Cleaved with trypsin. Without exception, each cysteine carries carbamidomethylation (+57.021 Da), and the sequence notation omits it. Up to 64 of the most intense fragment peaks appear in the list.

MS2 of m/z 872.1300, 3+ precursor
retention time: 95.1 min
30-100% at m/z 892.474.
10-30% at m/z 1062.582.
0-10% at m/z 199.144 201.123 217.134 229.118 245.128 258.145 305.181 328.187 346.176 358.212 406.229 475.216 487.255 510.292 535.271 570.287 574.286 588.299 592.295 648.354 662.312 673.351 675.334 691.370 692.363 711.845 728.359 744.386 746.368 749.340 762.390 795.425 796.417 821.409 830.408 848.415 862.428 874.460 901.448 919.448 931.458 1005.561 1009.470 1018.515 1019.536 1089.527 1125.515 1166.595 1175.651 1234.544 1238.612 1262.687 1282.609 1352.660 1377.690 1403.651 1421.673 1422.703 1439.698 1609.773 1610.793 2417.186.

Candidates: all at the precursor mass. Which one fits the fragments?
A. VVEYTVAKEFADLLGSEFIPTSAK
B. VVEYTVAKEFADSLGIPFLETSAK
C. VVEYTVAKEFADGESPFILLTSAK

B.

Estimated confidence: 99%
Assignments: 892.474: y8 | 1062.582: y10 | 199.144: b2 | 648.354: y6 | 406.229: y4 | 1005.561: y9 | 1019.536: b9 | 328.187: b3 | 535.271: y5 | 673.351: b6-H2O | 1352.660: b12 | 1439.698: b13 | 795.425: y7 | 245.128: internal PF | 487.255: internal PFLE | 574.286: b5-H2O | 217.134: internal PF-CO | 874.460: y8-H2O | 762.390: b7 | 1175.651: y11 | 744.386: b7-H2O | 592.295: b5 | 1166.595: b10 | 691.370: b6 | 675.334: internal PFLETS | 711.845: b13-NH3++ | 358.212: internal IPF | 1421.673: b13-H2O | 1262.687: y12 | 229.118: internal VE | 588.299: internal PFLET | 305.181: y3 | 201.123: y2-NH3 | 258.145: internal KE